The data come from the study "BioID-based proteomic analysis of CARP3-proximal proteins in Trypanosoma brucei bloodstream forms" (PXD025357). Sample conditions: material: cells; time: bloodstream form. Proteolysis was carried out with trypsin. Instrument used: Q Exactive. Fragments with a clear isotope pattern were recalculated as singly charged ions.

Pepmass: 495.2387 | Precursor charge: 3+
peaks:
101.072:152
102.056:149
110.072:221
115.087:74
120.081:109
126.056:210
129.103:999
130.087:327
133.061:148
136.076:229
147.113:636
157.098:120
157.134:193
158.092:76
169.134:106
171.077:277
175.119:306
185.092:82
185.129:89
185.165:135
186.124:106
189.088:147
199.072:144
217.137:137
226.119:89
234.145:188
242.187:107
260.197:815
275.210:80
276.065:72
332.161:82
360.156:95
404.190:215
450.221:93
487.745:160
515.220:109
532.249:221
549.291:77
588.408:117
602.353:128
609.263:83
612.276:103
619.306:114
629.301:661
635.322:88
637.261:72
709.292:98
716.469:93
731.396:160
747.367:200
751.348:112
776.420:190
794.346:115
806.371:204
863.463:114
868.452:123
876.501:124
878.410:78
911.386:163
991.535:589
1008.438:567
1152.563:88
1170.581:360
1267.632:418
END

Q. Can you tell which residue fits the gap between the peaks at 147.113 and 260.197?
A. Difference 113.084, in line with leucine or isoleucine (L/I) (residue mass 113.084).

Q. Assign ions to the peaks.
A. 147.113 [y_1], 260.197 [y_2], 602.353 [y_6], 731.396 [y_7], 868.452 [y_8], 1170.581 [y_11], 1267.632 [y_12], 129.103 [y_1-H2O], 130.087 [y_1-NH3], 242.187 [y_2-H2O], 1152.563 [y_11-H2O], 199.072 [b_2-H2O], 102.056 [a_1], 189.088 [a_2], 110.072 [imm(H)]

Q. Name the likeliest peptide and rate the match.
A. ESPSNTHEGAVDIK
Assignment confidence: 99%

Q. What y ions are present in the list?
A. y1, y2, y6, y7, y8, y11 and y12.

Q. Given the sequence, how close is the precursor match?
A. The m/z should be 495.2390 in theory, so the error is -0.5 ppm.